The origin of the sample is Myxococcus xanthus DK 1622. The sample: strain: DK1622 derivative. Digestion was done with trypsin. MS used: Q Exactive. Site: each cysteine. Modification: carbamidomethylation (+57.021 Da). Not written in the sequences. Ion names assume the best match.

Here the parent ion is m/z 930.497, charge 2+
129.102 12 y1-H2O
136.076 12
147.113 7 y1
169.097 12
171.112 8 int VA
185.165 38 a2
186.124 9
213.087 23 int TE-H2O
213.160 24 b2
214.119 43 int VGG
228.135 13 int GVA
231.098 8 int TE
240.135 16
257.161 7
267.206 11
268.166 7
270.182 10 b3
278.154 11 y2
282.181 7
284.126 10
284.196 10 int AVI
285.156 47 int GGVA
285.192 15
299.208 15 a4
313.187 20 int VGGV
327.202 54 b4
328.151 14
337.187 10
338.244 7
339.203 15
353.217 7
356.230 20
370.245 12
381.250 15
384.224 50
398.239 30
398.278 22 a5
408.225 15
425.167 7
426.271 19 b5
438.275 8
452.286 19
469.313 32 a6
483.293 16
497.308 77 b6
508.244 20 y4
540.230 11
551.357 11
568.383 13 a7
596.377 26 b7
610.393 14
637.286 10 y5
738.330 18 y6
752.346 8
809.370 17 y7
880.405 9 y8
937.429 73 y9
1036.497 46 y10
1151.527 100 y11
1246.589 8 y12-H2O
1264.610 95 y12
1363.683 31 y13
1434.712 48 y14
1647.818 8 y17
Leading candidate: LVGGVAVIN[+0.9840]VGAATETEMK
Conf.: 99%
Next best: none close
Mods: deamidation on N9 | Calculated mass: 1858.9710 Da | Intensity explained: 72% | Cleavages seen: 16 of 18 | Observed mass: 1858.979 Da | Order not fixed by the main ion series: L1-V2, T16-E17